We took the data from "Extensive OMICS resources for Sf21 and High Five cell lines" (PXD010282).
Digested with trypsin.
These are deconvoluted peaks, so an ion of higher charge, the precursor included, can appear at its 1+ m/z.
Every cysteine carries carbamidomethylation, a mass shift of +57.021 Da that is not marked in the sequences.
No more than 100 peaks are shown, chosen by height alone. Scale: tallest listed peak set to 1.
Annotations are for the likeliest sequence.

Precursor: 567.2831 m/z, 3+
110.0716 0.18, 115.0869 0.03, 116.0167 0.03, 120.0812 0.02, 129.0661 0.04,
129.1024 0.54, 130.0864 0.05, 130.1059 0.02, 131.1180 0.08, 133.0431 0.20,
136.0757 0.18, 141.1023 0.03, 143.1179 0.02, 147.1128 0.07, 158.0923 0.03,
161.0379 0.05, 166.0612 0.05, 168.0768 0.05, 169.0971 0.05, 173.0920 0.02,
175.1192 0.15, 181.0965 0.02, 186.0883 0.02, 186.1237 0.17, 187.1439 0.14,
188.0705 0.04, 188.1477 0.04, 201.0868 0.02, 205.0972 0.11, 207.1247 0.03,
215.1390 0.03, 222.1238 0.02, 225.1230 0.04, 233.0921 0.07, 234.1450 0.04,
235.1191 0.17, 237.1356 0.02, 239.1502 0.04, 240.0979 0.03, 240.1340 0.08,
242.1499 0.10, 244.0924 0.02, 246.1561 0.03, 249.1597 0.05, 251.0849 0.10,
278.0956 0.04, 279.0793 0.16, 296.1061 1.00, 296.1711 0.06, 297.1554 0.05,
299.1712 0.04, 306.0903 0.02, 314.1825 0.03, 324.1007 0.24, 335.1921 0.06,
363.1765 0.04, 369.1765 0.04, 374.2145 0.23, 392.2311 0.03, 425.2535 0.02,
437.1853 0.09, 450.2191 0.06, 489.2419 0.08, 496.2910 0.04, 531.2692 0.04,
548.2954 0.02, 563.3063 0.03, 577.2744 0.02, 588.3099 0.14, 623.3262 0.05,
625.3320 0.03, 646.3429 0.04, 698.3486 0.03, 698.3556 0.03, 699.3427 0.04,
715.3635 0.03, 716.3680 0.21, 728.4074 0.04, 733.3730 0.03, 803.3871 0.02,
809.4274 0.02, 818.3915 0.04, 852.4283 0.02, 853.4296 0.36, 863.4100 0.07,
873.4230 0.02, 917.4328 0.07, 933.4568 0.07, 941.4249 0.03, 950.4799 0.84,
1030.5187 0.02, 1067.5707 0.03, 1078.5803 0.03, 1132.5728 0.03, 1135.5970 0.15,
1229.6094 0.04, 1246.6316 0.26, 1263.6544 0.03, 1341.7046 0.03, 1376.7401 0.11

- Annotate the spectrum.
  y1 (175.12); y2 (246.16); y3 (374.21); y4 (489.24); y5 (588.31); y6 (716.37); y7 (853.43); y8 (950.48); y9 (1078.58); y10 (1135.60); y11 (1263.65); y12 (1376.74); b2 (324.10); b3 (437.19); y1-17 (158.09); y6-18 (698.36); y6-17 (699.34); y8-17 (933.46); y11-17 (1246.63); y11-18^2 (623.33); b2-18 (306.09); a1 (133.04); a2 (296.11); QG internal (186.09); GK internal (186.12); PH-28 internal (207.12); PH internal (235.12); LQ internal (242.15); DQ internal (244.09); LQG internal (299.17); QGK internal (314.18); PHQ internal (363.18); PHQVD internal (577.27); Imm-H (110.07); Imm-Y (136.08)

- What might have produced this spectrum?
  CYLQGKPHQVDQAR
Posterior probability: 0.99

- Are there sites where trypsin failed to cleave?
  Zero.

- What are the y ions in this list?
  y1, y2, y3, y4, y5, y6, y7, y8, y9, y10, y11 and y12.

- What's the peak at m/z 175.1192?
  The annotation at m/z 175.1192 is y1, which stands for the last residue (R), charge 1+.